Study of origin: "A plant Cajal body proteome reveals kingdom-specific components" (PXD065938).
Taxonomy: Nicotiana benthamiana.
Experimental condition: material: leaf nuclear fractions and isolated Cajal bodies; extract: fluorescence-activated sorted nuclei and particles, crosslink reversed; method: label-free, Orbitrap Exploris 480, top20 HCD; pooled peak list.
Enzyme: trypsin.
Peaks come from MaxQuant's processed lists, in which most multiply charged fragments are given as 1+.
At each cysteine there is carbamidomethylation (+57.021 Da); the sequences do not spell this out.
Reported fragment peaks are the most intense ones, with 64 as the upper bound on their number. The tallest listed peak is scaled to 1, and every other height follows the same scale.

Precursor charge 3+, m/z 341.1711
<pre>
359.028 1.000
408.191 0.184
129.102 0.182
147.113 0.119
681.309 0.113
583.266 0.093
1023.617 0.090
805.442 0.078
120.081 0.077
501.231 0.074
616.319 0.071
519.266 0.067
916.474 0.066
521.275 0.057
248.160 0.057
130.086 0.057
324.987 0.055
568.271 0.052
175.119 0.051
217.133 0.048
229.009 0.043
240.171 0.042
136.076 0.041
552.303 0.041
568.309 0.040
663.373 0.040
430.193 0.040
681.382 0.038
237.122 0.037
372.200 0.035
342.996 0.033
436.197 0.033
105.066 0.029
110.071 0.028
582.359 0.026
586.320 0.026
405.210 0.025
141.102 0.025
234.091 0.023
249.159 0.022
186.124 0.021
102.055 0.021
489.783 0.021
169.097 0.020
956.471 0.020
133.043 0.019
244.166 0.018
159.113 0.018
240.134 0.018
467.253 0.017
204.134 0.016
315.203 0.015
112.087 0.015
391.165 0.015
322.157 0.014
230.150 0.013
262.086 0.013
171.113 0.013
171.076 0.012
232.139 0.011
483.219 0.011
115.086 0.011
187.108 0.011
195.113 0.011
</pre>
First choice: GKEDALCTK (confidence 0.99)
Molecular formula: C41H72N12O16S; Theoretical neutral mass: 1020.4910 Da; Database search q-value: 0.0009; Residues whose order the peaks leave open: G1-K2, E3-D4
Ions assigned: imm(E) 102.055 | y1-H2O 129.102 | y1-NH3 130.086 | imm(C(cam)) 133.043 | y1 147.113 | b2-NH3 169.097 | b2 186.124 | y2-H2O 230.150 | y2 248.160 | y3-NH3 391.165 | y3 408.191 | b4 430.193 | b5-H2O 483.219 | b5 501.231 | y4 521.275